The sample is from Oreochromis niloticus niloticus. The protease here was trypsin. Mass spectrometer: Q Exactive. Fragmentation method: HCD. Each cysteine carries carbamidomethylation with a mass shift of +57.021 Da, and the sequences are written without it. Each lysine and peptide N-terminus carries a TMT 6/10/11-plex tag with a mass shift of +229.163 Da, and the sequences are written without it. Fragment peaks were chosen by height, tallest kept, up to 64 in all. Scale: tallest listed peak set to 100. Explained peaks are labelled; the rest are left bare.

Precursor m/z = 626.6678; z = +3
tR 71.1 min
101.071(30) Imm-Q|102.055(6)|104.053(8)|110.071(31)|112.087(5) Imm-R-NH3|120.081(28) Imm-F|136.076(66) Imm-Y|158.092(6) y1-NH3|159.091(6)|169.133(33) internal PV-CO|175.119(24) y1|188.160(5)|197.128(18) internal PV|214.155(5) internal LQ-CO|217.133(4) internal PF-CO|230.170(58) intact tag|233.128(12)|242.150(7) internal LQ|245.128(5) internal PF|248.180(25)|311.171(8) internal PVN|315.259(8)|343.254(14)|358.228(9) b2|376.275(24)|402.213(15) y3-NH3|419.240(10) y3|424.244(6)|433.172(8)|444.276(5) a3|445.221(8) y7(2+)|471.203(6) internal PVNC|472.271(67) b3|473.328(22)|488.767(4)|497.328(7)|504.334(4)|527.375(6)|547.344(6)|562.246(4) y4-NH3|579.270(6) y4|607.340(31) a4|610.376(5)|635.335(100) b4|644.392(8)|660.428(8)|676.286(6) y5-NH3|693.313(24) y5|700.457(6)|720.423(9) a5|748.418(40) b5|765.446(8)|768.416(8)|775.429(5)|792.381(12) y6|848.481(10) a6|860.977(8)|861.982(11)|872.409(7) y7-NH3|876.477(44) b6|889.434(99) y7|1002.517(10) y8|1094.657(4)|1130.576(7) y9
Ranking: {"GANYLQIPVNCPFR": "99%"}
Elemental formula: C82[13C]4H133N22[15N]O22S | Monoisotopic mass: 1876.9821 Da | Cleavages seen: 11 of 13 | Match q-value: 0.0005 | From protein: Catalase (CAT, I3K4Z4) | Taxon: Oreochromis niloticus | Precursor neutral mass: 1876.982 Da | Order not shown by the fragments: G1-A2, P12-F13